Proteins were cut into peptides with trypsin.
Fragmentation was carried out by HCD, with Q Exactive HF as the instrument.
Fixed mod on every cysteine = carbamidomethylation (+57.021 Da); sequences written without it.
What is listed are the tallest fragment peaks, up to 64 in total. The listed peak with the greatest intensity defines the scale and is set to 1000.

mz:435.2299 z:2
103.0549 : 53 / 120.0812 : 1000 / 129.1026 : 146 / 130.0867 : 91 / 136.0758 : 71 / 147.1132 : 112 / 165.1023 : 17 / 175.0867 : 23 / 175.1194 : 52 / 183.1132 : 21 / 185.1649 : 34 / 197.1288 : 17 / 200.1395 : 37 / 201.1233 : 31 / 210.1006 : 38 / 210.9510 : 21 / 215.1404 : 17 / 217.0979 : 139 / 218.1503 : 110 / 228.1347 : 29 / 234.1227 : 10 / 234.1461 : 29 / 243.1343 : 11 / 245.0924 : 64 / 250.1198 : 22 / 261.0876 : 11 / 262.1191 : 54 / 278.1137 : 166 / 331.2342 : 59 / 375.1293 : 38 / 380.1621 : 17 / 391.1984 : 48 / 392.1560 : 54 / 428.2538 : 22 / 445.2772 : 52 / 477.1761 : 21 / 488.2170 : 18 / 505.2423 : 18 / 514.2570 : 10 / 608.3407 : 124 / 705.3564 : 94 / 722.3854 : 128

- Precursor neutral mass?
  In daltons, 868.445, from (m/z − 1.00728) × 2.

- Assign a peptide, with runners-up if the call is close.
  - FNYNLAK	secure

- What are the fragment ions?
    120.0812 Imm-F
  129.1026 y1-H2O
  130.0867 y1-NH3
  136.0758 Imm-Y
  147.1132 y1
  200.1395 y2-H2O
  201.1233 y2-NH3
  218.1503 y2
  228.1347 int. NL
  234.1227 a2
  245.0924 b2-NH3
  250.1198 int. NY-CO
  262.1191 b2
  278.1137 int. NY
  331.2342 y3
  391.1984 int. YNL
  392.1560 int. NYN
  428.2538 y4-NH3
  445.2772 y4
  505.2423 int. NYNL
  608.3407 y5
  705.3564 y6-NH3
  722.3854 y6